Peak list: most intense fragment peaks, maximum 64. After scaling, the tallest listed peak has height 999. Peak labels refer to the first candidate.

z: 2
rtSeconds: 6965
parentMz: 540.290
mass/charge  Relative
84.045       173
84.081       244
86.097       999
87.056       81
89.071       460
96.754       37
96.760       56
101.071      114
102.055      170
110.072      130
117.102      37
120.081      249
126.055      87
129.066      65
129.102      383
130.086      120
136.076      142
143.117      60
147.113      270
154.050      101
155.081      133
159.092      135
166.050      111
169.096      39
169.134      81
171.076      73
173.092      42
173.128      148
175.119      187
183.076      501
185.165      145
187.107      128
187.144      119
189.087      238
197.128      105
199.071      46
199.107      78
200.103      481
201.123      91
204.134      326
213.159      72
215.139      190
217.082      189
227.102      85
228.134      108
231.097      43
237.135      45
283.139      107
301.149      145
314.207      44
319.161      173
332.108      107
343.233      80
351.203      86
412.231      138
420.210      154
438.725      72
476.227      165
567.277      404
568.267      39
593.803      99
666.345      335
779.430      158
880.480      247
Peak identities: y1 147.113 | y2 204.134 | y3 319.161 | y4 420.210 | y5 567.277 | y6 666.345 | y7 779.430 | y8 880.480 | b2 200.103 | b3 301.149 | y1-H2O 129.102 | y1-NH3 130.086 | y2-NH3 187.107 | b2-NH3 183.076 | b3-H2O 283.139 | int LV-CO 185.165 | int TL-CO 187.144 | int TD-CO 189.087 | int TL-H2O 197.128 | int TD-H2O 199.071 | int LV 213.159 | int TL 215.139 | int TD 217.082 | int TLV 314.207 | imm Q-NH3 84.045 | imm K-NH3 84.081 | imm L/I 86.097 | imm Q 101.071 | imm F 120.081
Peptide call: AQTLVFTDGK (99%)
Formula: C48H78N12O16 | Share of listed intensity explained: 66% | Cleavages seen: 8 of 9 | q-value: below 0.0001

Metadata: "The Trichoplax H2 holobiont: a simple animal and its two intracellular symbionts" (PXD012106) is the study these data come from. The sample under study is from Trichoplax sp. H2. Experimental condition: material: whole animals. For digestion, trypsin was used. Recorded with HCD fragmentation (instrument: Q Exactive).